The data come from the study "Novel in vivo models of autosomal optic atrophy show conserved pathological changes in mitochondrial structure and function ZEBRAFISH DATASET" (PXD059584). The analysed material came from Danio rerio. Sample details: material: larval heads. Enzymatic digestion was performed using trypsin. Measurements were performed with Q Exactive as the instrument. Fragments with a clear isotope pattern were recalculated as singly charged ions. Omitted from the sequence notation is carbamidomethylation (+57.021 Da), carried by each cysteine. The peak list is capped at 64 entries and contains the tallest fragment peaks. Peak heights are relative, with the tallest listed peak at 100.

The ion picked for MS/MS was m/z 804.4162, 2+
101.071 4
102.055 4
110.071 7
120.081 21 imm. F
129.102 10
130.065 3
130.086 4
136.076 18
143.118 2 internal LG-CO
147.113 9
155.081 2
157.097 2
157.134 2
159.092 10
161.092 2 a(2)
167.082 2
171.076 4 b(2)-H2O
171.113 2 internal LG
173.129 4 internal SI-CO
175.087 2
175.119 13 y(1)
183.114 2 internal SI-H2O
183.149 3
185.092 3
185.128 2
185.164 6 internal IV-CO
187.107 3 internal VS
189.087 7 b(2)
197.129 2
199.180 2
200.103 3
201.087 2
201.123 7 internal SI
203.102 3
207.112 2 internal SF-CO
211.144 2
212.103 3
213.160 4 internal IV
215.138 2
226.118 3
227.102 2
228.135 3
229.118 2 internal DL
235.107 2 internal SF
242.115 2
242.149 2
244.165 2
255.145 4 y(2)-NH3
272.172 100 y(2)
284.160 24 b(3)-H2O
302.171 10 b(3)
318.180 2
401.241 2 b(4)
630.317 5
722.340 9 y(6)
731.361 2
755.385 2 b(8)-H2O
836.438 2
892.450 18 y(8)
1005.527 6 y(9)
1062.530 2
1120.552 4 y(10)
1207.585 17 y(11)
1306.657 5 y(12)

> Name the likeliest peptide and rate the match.
TSIVSDLGISFTDPR
Match confidence: secure

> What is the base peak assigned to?
At m/z 272.172 the ion is y(2), which denotes the last 2 residues (PR), charge 1+.

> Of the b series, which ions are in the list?
b2, b3 and b4.